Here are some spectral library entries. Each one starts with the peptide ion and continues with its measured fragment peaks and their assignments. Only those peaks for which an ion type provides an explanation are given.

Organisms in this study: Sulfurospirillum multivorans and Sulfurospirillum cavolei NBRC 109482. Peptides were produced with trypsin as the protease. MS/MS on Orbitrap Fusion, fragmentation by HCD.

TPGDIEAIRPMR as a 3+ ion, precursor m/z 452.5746
127.087|3% <PG-CO internal>;
155.082|5% <PG internal>;
171.113|13% <a2>;
175.119|9% <y1>;
199.108|5% <b2>;
215.139|2% <IE-CO internal>;
243.134|2% <IE internal>;
270.109|6% <PGD internal>;
286.140|2% <GDI internal>;
372.222|10% <y6++>;
403.213|7% <y3>;
418.893|46% <y11+++>;
436.743|7% <y7++>;
493.286|38% <y8++>;
542.288|4% <y4-NH3>;
550.799|20% <y9++>;
579.310|100% <y10++>;
627.837|27% <y11++>;
655.373|3% <y5-NH3>;
726.410|5% <y6-NH3>;
855.453|4% <y7-NH3>
Assignment confidence: firm, 99%

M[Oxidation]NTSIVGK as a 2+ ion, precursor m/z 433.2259
129.102|34% <y1-H2O>;
130.086|16% <y1-NH3>;
147.113|32% <y1>;
186.124|17% <y2-H2O>;
187.108|9% <y2-NH3>;
198.087|15% <b2-CH4SO>;
204.134|100% <y2>;
245.059|11% <b2-NH3>;
262.085|26% <b2>;
303.203|53% <y3>;
363.133|10% <b3>;
401.227|25% <prec-CH4SO++>;
416.287|10% <y4>;
503.319|29% <y5>;
545.239|8% <b5-H2O>;
604.367|31% <y6>;
718.409|14% <y7>
Assignment confidence: firm, 99%

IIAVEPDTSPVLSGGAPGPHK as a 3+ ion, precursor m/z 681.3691
129.102|12% <y1-H2O>;
143.118|18% <AV-CO internal>;
169.134|19% <PV-CO internal>;
171.113|23% <AV internal>;
185.129|7% <IA internal>;
197.129|18% <PV internal>;
199.181|100% <a2>;
201.124|7% <LS internal>;
213.087|11% <PD internal>;
227.176|70% <b2>;
296.124|8% <PDT-H2O internal>;
298.213|48% <b3>;
300.156|12% <AVE internal>;
314.135|15% <PDT internal>;
369.286|9% <a4>;
397.281|8% <b4>;
401.167|16% <PDTS internal>;
413.240|13% <IAVE internal>;
526.325|9% <b5>;
535.300|67% <y5>;
558.813|18% <y12++>;
597.289|10% <PDTSPV internal>;
663.359|11% <y7>;
710.373|8% <y15++>;
720.381|41% <y8>;
749.888|12% <y16-H2O++>;
758.893|64% <y16++>;
807.413|72% <y9>;
814.409|12% <y17-H2O++>;
823.415|8% <y17++>;
908.472|14% <y19++>;
920.497|42% <y10>;
1019.566|8% <y11>;
1116.618|65% <y12>;
1203.651|13% <y13>;
1516.779|8% <y16>
Assignment confidence: firm, 99%